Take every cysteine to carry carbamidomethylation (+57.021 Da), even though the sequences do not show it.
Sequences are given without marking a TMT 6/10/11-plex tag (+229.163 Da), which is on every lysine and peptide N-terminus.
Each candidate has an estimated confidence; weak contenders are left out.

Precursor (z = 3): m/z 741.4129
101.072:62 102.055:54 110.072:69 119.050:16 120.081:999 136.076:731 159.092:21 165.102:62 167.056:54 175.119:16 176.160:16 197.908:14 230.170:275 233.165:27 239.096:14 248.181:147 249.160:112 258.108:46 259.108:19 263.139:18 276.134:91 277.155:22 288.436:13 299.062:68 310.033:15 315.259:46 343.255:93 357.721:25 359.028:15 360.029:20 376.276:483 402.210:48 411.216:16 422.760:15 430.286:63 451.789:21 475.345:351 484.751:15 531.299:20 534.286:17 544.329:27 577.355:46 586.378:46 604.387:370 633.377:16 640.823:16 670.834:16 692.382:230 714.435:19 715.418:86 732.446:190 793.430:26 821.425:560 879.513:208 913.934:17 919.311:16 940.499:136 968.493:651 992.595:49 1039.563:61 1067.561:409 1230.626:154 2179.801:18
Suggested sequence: ISFDEFVYIFQEVK (prob. 0.99)
Share of listed intensity explained: 88%; Bonds covered: 13 of 13; Protein: Plastin-3 (PLS3, P13797); Organism: Homo sapiens; Observed mass: 2221.217 Da; Order not fixed by the main ion series: none
Peak annotations:
Q immonium	101.07
E immonium	102.06
F immonium	120.08
Y immonium	136.08
whole tag	230.17
YI-CO internal	249.16
QE internal	258.11
VY internal	263.14
FQ internal	276.13
YI internal	277.16
a1	315.26
b1	343.26
y4-H2O++	357.72
y1	376.28
b2	430.29
y2	475.35
b3	577.36
y3-H2O	586.38
y3	604.39
b4	692.38
y4-H2O	714.44
y4-NH3	715.42
y4	732.45
a5	793.43
b5	821.43
y5	879.51
a6	940.50
b6	968.49
y6	992.60
a7	1039.56
b7	1067.56
b8	1230.63

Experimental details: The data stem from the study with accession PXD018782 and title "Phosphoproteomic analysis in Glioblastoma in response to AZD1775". This one is from Homo sapiens. Protease for the digest: trypsin. Peptides were fragmented with HCD.